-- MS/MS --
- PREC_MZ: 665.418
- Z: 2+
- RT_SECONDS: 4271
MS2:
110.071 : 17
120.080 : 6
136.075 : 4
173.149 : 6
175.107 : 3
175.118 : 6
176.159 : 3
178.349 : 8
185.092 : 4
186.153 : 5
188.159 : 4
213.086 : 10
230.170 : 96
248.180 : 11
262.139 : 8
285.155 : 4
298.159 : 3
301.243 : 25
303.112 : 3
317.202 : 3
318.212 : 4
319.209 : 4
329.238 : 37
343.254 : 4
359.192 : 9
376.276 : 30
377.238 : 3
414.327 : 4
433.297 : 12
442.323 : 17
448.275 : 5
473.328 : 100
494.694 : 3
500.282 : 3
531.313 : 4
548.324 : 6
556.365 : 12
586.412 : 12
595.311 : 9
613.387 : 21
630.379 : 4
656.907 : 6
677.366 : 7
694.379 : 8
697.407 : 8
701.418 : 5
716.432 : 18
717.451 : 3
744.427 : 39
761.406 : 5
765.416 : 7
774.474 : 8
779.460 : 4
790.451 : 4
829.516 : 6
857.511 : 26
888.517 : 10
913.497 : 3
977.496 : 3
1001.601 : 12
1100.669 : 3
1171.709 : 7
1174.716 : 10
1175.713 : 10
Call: [+229.1629]-VLNGMLPK[+229.1629]
ID confidence: 0.99
Competing matches: -
Mods: a TMT 6/10/11-plex tag on the N-terminus and a TMT 6/10/11-plex tag on K8
Chemical formula: C55[13C]8H110N12[15N]2O14S
Monoisotopic mass: 1328.8256 Da
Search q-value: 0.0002
Annotated peaks: 230.170 intact tag, 285.155 LNG internal, 301.243 a1, 303.112 NGM internal, 329.238 b1, 376.276 y1, 414.327 a2, 442.323 b2, 473.328 y2, 556.365 b3, 586.412 y3, 613.387 b4, 656.907 parent-NH3²⁺, 716.432 a5, 717.451 y4, 744.427 b5, 774.474 y5, 829.516 a6, 857.511 b6, 888.517 y6, 1001.601 y7

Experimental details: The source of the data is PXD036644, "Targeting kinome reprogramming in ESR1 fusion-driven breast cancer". The study's record names Homo sapiens and Mus musculus. Conditions of this sample: material: patient-derived xenograft tumor; clinical group: ER-positive breast cancer; fraction: 04. The proteins underwent trypsin digestion. Acquisition details: instrument LTQ Orbitrap, fragmentation HCD.